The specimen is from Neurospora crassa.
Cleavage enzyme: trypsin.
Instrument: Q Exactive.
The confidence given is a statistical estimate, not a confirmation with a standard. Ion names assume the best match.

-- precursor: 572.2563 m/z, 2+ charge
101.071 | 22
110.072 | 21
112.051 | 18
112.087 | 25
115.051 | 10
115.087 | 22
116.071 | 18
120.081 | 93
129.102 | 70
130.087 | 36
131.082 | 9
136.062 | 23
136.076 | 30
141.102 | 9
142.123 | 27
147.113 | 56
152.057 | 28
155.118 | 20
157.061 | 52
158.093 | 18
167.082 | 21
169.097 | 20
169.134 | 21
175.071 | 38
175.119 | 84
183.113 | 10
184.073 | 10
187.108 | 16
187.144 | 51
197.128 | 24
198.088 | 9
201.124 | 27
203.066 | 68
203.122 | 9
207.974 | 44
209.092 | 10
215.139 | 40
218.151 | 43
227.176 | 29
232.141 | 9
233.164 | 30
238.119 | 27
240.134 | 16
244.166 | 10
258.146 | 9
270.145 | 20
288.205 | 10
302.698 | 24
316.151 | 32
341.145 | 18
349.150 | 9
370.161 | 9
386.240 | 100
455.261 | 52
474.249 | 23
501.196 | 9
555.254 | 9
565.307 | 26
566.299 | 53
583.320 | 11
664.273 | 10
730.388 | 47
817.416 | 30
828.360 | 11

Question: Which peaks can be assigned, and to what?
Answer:
y1 147.11
y2 218.15
y4 386.24
y7 828.36
b2 203.07
b3 316.15
y1-H2O 129.10
y1-NH3 130.09
y2-NH3 201.12
y5-H3PO4 455.26
y6-H3PO4 583.32
y6-NH3 664.27
y7-H3PO4 730.39
a2 175.07
PAA internal 240.13
immonium Q 101.07
immonium F 120.08

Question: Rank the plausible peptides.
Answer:
1. SDLFQS[Phospho]PAAK (99%)

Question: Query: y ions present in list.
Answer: y1, y2, y4 and y7.